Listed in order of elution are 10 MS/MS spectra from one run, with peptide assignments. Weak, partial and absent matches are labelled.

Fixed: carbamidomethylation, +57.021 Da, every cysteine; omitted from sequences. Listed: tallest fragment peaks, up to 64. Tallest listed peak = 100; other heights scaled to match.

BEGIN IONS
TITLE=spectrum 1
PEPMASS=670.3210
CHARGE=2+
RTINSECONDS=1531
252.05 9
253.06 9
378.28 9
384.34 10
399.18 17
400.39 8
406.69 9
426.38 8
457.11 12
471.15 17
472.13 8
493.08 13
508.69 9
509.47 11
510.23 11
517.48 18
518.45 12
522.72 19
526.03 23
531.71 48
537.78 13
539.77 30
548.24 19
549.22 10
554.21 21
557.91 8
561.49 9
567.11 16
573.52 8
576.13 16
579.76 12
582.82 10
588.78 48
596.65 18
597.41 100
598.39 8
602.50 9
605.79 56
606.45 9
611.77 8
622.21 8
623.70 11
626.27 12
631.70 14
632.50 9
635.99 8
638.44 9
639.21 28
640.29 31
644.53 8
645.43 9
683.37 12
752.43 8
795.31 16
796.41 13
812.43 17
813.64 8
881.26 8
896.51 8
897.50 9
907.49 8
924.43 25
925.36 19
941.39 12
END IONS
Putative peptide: LRRQEEEHNE
Estimated probability: 0.95
Modifications: none | Share of listed intensity explained: 18% | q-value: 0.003 | Source protein: Protein kes1 (kes1, O74178) | Location: 343-352 | Observed mass: 1338.627 Da
Peak labels:
539.77,b8++
924.43,b7-NH3
554.21,b4
399.18,y3
812.43,b6
795.31,b6-NH3
941.39,b7
683.37,b5
510.23,y4-H2O
253.06,b2-NH3
252.05,b2-H2O
426.38,b3

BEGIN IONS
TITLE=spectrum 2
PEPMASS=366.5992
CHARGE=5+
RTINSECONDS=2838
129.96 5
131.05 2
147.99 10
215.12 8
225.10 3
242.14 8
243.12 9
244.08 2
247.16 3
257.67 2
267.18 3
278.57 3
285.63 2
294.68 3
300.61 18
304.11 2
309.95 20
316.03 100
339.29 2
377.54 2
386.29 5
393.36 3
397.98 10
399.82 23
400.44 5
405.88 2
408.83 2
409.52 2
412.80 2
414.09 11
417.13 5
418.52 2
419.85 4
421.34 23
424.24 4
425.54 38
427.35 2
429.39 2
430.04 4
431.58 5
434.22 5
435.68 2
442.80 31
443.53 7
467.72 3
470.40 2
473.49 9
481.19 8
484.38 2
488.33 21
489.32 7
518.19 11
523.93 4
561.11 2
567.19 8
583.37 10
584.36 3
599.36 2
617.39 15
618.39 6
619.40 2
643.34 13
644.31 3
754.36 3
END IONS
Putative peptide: unidentified
Observed mass: 1827.960 Da

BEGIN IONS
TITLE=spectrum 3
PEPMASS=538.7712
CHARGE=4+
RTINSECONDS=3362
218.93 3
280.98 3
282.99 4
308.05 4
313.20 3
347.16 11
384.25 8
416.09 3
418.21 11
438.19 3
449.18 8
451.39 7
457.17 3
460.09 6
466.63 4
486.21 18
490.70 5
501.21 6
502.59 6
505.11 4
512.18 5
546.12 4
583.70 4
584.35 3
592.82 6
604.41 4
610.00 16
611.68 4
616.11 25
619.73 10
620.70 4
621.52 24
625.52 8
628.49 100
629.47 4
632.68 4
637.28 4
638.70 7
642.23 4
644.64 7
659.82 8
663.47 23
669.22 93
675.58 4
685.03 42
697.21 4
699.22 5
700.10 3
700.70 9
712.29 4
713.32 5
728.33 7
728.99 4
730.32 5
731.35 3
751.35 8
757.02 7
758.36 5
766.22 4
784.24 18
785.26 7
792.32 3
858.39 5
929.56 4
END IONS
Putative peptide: no peptide assigned
Observed mass: 2151.056 Da

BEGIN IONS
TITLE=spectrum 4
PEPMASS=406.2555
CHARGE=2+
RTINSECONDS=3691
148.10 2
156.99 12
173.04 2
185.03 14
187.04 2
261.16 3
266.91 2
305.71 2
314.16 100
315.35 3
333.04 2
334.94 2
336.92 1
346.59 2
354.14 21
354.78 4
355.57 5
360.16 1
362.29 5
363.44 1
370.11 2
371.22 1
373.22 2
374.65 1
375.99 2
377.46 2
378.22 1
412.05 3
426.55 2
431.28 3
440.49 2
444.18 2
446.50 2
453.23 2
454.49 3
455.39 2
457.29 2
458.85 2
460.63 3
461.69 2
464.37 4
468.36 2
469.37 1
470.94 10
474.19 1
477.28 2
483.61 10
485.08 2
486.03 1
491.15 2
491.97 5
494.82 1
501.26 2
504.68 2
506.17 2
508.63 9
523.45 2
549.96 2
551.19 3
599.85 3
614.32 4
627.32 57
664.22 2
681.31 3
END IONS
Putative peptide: unidentified
Observed mass: 810.496 Da

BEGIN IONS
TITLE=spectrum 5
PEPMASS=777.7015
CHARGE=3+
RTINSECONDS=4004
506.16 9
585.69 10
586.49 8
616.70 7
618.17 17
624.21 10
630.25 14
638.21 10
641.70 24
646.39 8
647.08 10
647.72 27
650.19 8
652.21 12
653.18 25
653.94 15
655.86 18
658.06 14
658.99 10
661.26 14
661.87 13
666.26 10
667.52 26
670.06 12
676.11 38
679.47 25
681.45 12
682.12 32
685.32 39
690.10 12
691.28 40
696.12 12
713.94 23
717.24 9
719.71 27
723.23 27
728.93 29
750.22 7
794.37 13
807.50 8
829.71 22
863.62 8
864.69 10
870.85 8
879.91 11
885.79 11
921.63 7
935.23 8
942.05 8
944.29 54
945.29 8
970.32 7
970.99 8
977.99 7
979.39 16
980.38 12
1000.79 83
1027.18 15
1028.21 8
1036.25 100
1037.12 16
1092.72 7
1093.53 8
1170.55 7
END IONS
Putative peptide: RSVYCKGFGDEKDDTQIALE
Estimated probability: 0.99
Modifications: only the fixed ones | Share of listed intensity explained: 35% | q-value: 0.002 | Source protein: La protein homolog (sla1, P87058) | Location: 154-173 | Observed mass: 2330.083 Da
Peak labels:
1036.25,b18++
1000.79,b17++
944.29,b16++
691.28,b18+++
667.52,y12++ or b17+++
829.71,b14++
794.37,b6
879.91,b15++
585.69,b10++
666.26,b5
506.16,b4
870.85,b15-H2O++
1170.55,b10
1092.72,b19++

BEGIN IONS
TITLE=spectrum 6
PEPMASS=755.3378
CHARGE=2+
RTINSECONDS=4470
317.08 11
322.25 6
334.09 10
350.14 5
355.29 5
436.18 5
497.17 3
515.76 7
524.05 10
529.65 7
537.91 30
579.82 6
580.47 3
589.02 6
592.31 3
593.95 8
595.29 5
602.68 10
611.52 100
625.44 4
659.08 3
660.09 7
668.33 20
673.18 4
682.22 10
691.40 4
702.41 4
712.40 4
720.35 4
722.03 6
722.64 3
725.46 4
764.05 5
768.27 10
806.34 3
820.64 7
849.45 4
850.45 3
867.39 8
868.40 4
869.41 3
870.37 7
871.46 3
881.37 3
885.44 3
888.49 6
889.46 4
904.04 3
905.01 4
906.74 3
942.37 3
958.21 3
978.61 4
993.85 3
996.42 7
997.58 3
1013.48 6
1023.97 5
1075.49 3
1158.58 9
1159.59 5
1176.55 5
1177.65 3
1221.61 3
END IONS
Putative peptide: [Acetyl]-MDPQEKNKYWE
Estimated probability: 0.99
Modifications: acetylation on the N-terminus | Share of listed intensity explained: 38% | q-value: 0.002 | Source protein: Actin cytoskeleton-regulatory complex protein end3 (end3, Q9USZ7) | Location: 1-11 | Observed mass: 1508.661 Da
Peak labels:
611.52,y9++
317.08,y2-NH3
334.09,y2
682.22,b10++
1158.58,b9-H2O
867.39,y6
1013.48,b8
1176.55,b9
849.45,y6-H2O
885.44,b7
1221.61,y9
1177.65,b9 M+1

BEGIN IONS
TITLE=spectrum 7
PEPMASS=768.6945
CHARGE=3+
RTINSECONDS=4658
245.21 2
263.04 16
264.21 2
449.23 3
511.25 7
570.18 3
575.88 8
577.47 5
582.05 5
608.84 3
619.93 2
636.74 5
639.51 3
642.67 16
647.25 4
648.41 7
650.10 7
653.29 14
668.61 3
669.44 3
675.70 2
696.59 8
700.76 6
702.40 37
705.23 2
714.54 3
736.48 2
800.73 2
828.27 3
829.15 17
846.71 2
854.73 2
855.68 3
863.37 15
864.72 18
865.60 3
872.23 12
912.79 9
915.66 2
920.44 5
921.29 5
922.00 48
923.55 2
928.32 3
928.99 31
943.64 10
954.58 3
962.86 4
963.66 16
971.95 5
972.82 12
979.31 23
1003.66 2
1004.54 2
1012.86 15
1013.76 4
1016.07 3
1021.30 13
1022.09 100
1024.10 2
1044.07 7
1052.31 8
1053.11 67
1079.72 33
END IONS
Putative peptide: AEPSTKMKALYDYTQQSVDE
Estimated probability: 0.90
Modifications: none | Share of listed intensity explained: 16% | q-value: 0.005 | Source protein: Actin cytoskeleton-regulatory complex protein sla1 (sla1, O13736) | Location: 79-98 | Observed mass: 2303.062 Da
Peak labels:
702.40,y18+++
864.72,b15++
263.04,y2
1012.86,b18-H2O++ or b18-NH3++
1021.30,b18++
971.95,b17++
449.23,y4
705.23,y6

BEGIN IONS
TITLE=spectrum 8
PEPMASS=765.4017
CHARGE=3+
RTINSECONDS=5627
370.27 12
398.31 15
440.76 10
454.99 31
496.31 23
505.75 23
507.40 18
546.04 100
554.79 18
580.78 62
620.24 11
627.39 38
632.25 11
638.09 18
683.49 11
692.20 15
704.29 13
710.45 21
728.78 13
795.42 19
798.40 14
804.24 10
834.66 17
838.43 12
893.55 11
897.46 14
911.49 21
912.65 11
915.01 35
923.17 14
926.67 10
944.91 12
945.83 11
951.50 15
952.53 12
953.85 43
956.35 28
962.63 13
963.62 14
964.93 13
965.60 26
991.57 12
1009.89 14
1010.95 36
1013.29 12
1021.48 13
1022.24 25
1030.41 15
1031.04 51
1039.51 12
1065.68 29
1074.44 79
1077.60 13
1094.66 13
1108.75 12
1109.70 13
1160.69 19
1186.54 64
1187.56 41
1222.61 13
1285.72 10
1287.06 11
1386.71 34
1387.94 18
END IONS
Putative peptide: unassigned
Observed mass: 2293.183 Da

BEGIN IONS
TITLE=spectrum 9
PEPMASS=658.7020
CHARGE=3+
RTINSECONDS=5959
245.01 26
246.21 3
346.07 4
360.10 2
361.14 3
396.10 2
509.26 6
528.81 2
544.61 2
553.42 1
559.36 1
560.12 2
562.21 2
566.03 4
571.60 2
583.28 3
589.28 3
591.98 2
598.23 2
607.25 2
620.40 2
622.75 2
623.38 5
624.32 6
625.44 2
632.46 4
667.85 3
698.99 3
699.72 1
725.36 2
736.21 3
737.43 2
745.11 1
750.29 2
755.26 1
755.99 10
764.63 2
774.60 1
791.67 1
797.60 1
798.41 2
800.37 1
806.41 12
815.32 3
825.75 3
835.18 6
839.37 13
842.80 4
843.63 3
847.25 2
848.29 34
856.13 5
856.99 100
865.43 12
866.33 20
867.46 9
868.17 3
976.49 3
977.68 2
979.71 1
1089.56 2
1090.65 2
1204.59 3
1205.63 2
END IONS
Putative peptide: QLGNIDLKKLYQITTPE
Estimated probability: 0.98
Modifications: none | Share of listed intensity explained: 47% | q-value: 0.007 | Source protein: Sec14 cytosolic factor (sec14, Q10137) | Location: 120-136 | Observed mass: 1973.084 Da
Peak labels:
856.99,b15-H2O++ or b15-NH3++
245.01,y2
865.43,b15++
806.41,b14-H2O++ or b14-NH3++
509.26,b5-NH3
624.32,b6-NH3
623.38,b6-H2O
346.07,y3
698.99,b12-H2O++
815.32,b14++
625.44,b6-NH3 M+1

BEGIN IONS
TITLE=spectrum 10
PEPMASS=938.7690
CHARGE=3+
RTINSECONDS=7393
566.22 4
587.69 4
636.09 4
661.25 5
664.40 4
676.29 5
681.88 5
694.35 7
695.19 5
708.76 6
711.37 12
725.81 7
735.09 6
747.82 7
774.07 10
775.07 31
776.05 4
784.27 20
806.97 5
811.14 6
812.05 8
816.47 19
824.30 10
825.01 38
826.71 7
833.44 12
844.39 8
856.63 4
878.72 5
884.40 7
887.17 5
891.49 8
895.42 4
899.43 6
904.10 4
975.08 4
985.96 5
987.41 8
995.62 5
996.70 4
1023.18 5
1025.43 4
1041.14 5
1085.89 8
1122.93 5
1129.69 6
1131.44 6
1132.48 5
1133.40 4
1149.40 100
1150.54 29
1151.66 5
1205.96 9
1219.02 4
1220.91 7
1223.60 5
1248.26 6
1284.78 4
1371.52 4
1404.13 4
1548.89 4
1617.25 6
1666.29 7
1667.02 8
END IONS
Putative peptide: MLNVVSSIGNIVHDSVPVSMDEDNNE
Estimated probability: 0.90
Modifications: none | Share of listed intensity explained: 48% | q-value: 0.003 | Source protein: Serine--tRNA ligase, cytoplasmic (SPAC29A4.15, O14018) | Location: 101-126 | Observed mass: 2813.285 Da
Peak labels:
1149.40,y10
775.07,b15-H2O++
1150.54,y10 M+1
784.27,b15++
816.47,a8
833.44,b16++
824.30,b16-H2O++
891.49,y16-H2O++
1085.89,y20++
844.39,b8
884.40,b9-NH3
1129.69,y21++
735.09,y6
1131.44,y10-H2O
985.96,y18++
975.08,b19++

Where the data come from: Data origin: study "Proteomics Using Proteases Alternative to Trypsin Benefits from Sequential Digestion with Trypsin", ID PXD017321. Derived from Schizosaccharomyces pombe OY26. Sample details: strain: oy26; material: whole cell lysate; extract: in-gel digest with GluC. The sample was digested using Glu-C. Measured on LTQ Orbitrap Elite (CID). The fragment scans are low resolution (about ±0.5 m/z).